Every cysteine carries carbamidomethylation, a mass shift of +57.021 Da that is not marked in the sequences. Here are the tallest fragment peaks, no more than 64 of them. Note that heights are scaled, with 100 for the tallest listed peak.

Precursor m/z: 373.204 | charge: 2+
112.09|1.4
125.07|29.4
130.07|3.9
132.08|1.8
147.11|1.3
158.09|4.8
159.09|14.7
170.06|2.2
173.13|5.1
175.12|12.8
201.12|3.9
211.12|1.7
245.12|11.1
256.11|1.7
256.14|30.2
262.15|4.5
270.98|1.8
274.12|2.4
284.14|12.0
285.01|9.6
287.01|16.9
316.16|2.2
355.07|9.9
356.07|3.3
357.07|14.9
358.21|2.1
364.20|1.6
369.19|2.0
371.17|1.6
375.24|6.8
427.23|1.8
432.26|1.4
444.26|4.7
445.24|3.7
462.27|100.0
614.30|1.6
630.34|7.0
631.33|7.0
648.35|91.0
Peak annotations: y1 +R 175.12, y2 +S 262.15, y3 +L 375.24, y4 +S 462.27, y5 +W 648.35, b2 +PW 284.14, b3 +S 371.17, y1-NH3 158.09, y2-NH3 245.12, y3-NH3 358.21, y4-H2O 444.26, y4-NH3 445.24, y5-H2O 630.34, y5-NH3(2+) 316.16, a2 256.14, precursor-H2O(2+) 364.20, SL-CO internal 173.13, SL internal 201.12, WS-H2O internal 256.11, WS internal 274.12, R-NH3 immonium 112.09, W immonium 159.09
Candidate peptides:
* PWSLSR - almost certain
Molecular formula: C34H52N10O9
Monoisotopic mass: 744.3919 Da
Share of listed intensity explained: 75%
Bond coverage: 5 of 5
Organism: Homo sapiens

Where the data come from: Organism(s): Homo sapiens. enzyme=trypsin. The experiment used HCD for fragmentation.